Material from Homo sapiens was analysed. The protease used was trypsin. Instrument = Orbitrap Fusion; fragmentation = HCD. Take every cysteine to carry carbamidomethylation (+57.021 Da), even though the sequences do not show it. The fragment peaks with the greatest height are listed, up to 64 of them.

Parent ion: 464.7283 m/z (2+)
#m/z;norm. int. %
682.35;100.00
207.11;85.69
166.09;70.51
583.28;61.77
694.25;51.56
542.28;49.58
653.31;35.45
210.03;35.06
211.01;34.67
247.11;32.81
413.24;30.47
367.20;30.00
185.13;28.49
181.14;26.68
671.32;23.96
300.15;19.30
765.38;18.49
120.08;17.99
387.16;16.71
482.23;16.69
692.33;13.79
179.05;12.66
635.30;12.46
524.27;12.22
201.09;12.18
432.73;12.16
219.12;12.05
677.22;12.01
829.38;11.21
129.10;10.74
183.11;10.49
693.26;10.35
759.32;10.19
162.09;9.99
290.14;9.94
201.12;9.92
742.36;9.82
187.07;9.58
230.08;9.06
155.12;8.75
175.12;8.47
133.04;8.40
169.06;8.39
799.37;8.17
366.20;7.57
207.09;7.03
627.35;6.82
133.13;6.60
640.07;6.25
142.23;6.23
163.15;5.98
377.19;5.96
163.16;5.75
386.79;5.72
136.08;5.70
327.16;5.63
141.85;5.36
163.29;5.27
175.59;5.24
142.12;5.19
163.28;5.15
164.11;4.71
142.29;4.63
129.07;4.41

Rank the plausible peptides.
VM(ox)VTDADR(+6) (confidence 0.99)

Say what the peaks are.
181.14 [y1]; 367.20 [y3]; 482.23 [y4]; 583.28 [y5]; 682.35 [y6]; 829.38 [y7]; 247.11 [b2]; 164.11 [y1-NH3]; 765.38 [y7-CH4SO]; 183.11 [b2-CH4SO]; 219.12 [a2]; 432.73 [precursor-CH4SO^2+]

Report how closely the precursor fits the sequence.
The m/z calculates to 464.7286, so the error is -0.7 ppm.

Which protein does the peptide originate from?
General transcription factor II-I (GTF2I, P78347), residues 199 to 206.